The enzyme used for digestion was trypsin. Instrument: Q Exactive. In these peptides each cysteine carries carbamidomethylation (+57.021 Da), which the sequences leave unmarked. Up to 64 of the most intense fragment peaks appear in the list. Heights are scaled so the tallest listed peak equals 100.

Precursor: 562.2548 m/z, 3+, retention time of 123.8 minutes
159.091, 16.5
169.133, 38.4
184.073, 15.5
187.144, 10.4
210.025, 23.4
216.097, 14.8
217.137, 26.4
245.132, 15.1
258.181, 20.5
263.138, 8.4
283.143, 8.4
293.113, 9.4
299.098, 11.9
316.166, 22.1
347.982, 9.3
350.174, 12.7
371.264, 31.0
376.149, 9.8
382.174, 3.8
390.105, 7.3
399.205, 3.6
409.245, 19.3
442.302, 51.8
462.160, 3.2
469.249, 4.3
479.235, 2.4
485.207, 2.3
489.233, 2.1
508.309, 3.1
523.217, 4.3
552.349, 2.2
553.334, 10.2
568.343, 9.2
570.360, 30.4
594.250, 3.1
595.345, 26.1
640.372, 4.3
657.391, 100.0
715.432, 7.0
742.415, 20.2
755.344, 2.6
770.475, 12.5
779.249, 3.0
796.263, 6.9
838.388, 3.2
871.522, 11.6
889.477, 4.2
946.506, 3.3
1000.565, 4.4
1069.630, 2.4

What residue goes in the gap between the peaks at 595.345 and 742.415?
The residue mass of phenylalanine (F) is 147.068, which matches the gap of 147.070.

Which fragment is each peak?
409.245	y3 +YVK
508.309	y4 +V
595.345	y5 +S
742.415	y6 +F
889.477	y7 +F
946.506	y8 +G
390.105	b3 +NDC
796.263	b6 +YWG
779.249	b6-NH3
159.091	immonium W

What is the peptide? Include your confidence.
NDCYWGFFSVYVK (confident)

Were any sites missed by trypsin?
It has none.